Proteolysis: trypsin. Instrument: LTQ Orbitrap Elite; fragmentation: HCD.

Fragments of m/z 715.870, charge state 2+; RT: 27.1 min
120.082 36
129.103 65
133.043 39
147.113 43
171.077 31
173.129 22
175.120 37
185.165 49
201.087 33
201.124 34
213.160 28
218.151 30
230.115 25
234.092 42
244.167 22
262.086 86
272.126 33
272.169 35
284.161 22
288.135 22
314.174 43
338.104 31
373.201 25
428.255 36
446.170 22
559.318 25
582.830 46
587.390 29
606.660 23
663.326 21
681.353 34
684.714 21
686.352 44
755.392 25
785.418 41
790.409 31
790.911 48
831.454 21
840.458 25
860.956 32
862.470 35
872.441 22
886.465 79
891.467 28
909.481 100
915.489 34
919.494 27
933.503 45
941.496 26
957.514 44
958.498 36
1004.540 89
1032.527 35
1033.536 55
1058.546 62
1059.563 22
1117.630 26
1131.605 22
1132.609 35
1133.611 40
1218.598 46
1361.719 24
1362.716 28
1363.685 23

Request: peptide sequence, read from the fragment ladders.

Precursor neutral mass is 1429.725 Da (m/z 715.870, charge state 2+).

Starting from water plus a proton (19.018), the y series reads from the C-terminus:
y1 175.120: +156.102 = R
y2 272.169: +97.049 = P
y(n) 428.255: +156.086 = tentatively R, or G + V, order unknown
y(n) 686.352: +258.097 = tentatively E + E
y(n) 785.418: +99.066 = V
y(n) 886.465: +101.047 = T
y(n) 957.514: +71.049 = A
y(n) 1058.546: +101.032 = T
Intact peptide (MH+) less the final y ion: 372.19 = a stretch that the mass alone does not identify

Combined: [372.19]TATV[258.097][156.086]PR. These steps give only the mass of each gap.

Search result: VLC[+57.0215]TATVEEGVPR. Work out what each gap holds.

VLC[+57.0215] weighs 372.183, for the gap of 372.19.
EE weighs 258.085, for the gap of 258.097.
GV weighs 156.090, for the gap of 156.086.
Total: 1429.724 Da calculated, 1429.725 Da from the precursor.

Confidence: very high, 99%
Annotated peaks:
* 133.043 = immonium C(cam)
* 175.120 = y_1
* 185.165 = a_2
* 213.160 = b_2
* 272.169 = y_2
* 428.255 = y_4
* 686.352 = y_6
* 785.418 = y_7
* 886.465 = y_8
* 957.514 = y_9
* 1058.546 = y_10
* 1218.598 = y_11